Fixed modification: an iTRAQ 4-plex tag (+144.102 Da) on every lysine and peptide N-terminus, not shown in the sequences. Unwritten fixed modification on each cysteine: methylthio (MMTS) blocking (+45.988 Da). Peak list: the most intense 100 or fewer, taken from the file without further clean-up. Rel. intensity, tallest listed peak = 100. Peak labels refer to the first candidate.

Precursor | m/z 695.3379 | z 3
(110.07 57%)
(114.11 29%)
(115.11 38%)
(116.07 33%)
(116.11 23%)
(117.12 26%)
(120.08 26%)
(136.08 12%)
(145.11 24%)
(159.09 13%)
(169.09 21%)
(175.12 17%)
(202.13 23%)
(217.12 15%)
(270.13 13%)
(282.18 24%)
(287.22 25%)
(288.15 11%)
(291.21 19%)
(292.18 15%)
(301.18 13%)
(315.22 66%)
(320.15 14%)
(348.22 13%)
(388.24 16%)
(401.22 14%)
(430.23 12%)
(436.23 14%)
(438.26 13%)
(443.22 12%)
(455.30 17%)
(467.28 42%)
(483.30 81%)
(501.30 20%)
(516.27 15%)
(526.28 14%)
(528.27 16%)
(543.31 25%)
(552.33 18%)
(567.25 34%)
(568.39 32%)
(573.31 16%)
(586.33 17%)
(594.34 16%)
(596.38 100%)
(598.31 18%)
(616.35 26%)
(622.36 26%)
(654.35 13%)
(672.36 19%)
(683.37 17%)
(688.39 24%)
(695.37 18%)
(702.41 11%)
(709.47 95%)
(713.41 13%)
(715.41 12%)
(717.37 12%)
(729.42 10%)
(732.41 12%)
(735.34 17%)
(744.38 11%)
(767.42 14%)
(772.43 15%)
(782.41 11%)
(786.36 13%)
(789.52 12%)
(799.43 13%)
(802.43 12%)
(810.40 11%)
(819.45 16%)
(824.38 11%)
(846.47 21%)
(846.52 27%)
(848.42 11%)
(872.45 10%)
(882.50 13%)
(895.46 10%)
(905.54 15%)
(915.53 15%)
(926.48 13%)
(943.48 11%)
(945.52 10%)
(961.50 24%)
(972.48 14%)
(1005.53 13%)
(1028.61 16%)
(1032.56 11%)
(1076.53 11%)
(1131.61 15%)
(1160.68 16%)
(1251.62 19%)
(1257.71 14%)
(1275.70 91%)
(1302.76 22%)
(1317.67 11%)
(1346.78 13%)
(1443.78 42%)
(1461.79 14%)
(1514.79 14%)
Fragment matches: 217.12: y2+, 202.13: b1+, 315.22: b2+, 483.30: b4+, 596.38: b5+, 709.47: b6+, 846.52: b7+, 467.28: b8++, 552.33: b10++, 1160.68: b11+, 1275.70: b12+, 1461.79: b14+, 915.53: b8-H2O+, 1028.61: b9-H2O+, 1257.71: b12-H2O+, 1443.78: b14-H2O+, 287.22: a2+, 568.39: a5+, 282.18: int(LPA), 110.07: immonium H, 114.11: tag reporter, 115.11: tag reporter, 116.11: tag reporter, 117.12: tag reporter
Likeliest peptide: GLPALIHSLGGDVSAEGCTP, very high, 99%
Modified residues: only the fixed ones; Formula: C86[13C]3H146N23[15N]O29S2; Calculated mass: 2083.0200 Da; Explained intensity: 44%; Bond coverage: 12 of 19; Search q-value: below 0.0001; Source protein: Thiol:disulfide interchange protein (DN052_11005, A0A2W1KGR0); Location: 283-302; Species: Acidithiobacillus ferrooxidans; Measured neutral mass: 2082.992 Da; Order not fixed by the main ion series: P3-A4, L9-G10, V13-S14, A15-C18, T19-P20

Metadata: The sample derives from Acidithiobacillus ferrooxidans ATCC 53993. Conditions of this sample: strain: ATCC 53993; material: cells; itraq mix: control (114), adapted to 100 mM CdSO4 (115), 60 min shock in 75 mM CdSO4 (116). Proteolytic enzyme: trypsin. Which instrument? TripleTOF 5600.